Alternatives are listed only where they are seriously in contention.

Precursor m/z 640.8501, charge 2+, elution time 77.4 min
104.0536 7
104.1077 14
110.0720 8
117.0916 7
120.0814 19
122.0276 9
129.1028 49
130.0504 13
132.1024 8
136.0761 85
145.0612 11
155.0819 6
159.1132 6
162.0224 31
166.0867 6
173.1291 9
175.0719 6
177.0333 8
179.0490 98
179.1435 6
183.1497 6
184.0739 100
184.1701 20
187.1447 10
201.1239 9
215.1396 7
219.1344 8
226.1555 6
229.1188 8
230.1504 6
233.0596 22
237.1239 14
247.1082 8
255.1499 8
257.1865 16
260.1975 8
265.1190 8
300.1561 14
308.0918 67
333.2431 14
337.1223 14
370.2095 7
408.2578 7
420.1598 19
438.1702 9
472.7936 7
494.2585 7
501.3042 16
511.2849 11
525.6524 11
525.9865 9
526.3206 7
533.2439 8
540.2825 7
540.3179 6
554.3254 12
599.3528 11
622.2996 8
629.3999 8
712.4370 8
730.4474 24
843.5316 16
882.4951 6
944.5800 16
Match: (+42.01)-MYTITKGPSKL
Assignment confidence: 99%
Mods: acetylation on the N-terminus
Formula: C58H97N13O17S
Calculated mass: 1279.6846 Da
Matched intensity: 27%
Backbone bonds with an ion: 8 of 10
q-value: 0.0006
From protein: MAPK regulated corepressor interacting protein 2 (Mcrip2, Q9CQB2)
Position in protein: 1-11
Taxon: Mus musculus
Precursor neutral mass: 1279.686 Da
Residues whose order the peaks leave open: G7-S9
Fragment assignments: [(132.1024, "y1"), (260.1975, "y2"), (501.3042, "y5"), (629.3999, "y6"), (730.4474, "y7"), (843.5316, "y8"), (944.5800, "y9"), (472.7936, "y9++"), (554.3254, "y10++"), (337.1223, "b2"), (438.1702, "b3"), (712.4370, "y7-H2O"), (420.1598, "b3-H2O"), (533.2439, "b4-H2O"), (370.2095, "int. KGPS"), (104.0536, "M immonium"), (136.0761, "Y immonium")]

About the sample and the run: The sample originates from Mus musculus. Proteolytic digestion was not part of the sample preparation. Precursor fragmentation: HCD.